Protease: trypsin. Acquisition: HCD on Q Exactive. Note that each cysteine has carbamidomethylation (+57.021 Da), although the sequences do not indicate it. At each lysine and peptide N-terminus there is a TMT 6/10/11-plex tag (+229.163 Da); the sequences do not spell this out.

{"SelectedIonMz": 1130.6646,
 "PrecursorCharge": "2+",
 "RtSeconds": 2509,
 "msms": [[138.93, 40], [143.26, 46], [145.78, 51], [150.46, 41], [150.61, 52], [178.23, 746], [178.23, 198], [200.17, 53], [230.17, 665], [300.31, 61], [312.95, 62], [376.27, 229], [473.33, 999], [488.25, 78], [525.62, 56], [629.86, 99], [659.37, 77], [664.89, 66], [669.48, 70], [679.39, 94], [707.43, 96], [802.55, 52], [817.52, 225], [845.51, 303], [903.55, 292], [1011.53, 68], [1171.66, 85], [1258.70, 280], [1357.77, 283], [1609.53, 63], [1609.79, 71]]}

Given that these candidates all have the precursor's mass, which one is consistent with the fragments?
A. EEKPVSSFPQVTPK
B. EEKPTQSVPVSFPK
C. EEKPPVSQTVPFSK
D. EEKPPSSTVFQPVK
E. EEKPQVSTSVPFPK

Choose B, EEKPTQSVPVSFPK. Matches (b and y ions) = 4 for A, 11 for B, 4 for C, 3 for D and 7 for E.

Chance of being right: 0.99
Peak assignments: y2 = 473.33 | tag ion = 230.17 | b3 = 845.51 | y6 = 903.55 | b8 = 1357.77 | b7 = 1258.70 | y1 = 376.27 | a3 = 817.52 | b7(2+) = 629.86 | y4 = 707.43 | b8(2+) = 679.39 | b6 = 1171.66 | b2 = 488.25